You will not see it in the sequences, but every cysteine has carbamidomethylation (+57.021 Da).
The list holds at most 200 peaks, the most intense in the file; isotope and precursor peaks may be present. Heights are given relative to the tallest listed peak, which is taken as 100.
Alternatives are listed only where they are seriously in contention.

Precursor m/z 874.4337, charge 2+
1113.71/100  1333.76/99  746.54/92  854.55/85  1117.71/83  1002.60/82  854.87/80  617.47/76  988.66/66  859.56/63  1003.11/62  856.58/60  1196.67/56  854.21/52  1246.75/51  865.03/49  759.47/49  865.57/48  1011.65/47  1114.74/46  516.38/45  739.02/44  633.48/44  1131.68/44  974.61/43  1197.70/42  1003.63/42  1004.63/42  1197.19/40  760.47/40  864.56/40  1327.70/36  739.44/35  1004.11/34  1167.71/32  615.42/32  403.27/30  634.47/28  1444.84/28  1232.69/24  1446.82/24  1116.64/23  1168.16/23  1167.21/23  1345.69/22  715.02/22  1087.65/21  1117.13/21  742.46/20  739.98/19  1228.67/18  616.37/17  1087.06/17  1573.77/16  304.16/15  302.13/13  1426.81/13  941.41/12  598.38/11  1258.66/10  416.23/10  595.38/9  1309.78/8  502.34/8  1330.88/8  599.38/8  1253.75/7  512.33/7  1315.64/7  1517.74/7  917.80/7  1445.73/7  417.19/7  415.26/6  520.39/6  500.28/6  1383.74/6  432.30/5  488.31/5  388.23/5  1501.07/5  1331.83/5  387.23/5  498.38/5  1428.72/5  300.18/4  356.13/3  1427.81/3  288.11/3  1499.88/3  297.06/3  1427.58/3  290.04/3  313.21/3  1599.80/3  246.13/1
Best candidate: TEALSEEELETLVER [99%]
Formula: C73H122N18O31
Precursor mass error: +0.3 ppm
Matched intensity: 42%
Backbone bonds with an ion: 13 of 14
Precursor neutral mass: 1746.853 Da
Fragment ions:
- 304.16: y(2)
- 403.27: y(3)
- 516.38: y(4)
- 617.47: y(5)
- 746.54: y(6)
- 859.56: y(7)
- 988.66: y(8)
- 1117.71: y(9)
- 1246.75: y(10)
- 1333.76: y(11)
- 1446.82: y(12)
- 759.47: y(13)++
- 302.13: b(3)
- 415.26: b(4)
- 502.34: b(5)
- 1002.60: b(9)
- 1131.68: b(10)
- 1232.69: b(11)
- 1345.69: b(12)
- 1444.84: b(13)
- 1573.77: b(14)
- 498.38: y(4)-H2O
- 1228.67: y(10)-H2O
- 715.02: y(12)-H2O++
- 1499.88: y(13)-H2O
- 742.46: b(7)-H2O
- 1327.70: b(12)-H2O
- 1426.81: b(13)-H2O
- 387.23: a(4)
- 865.03: parent-H2O++
- 1445.73: b(13) isotope

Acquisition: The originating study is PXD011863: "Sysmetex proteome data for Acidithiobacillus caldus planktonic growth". Sample origin: Acidithiobacillus caldus. Experimental condition: material: planktonic cells. Proteins were proteolysed with trypsin. For these measurements the instrument was LTQ Orbitrap Elite. The fragment scans are low resolution (about ±0.5 m/z).